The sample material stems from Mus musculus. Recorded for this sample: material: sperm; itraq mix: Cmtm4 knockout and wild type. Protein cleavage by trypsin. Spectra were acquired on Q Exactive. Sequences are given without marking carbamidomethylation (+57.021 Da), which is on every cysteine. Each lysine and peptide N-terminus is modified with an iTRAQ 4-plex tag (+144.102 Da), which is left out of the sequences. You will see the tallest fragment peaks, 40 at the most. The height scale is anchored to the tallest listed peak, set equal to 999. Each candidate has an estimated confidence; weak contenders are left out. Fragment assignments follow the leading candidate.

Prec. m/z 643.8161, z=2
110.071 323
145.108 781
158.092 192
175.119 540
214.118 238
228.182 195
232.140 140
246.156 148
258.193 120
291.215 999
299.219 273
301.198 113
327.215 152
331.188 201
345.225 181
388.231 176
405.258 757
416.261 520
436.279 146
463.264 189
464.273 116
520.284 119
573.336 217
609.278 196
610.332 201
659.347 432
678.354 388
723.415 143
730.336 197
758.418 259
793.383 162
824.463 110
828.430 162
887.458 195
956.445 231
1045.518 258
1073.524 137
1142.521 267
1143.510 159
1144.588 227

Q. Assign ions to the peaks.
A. whole tag at 145.11 | y1 at 291.22 | b1 at 331.19 | y2-17 at 388.23 | y2 at 405.26 | y3 at 520.28 | b3 at 609.28 | y5 at 678.35 | y6 at 793.38 | y7 at 956.45

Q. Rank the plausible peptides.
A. WYN[+0.9840]GTDNK, probability 0.99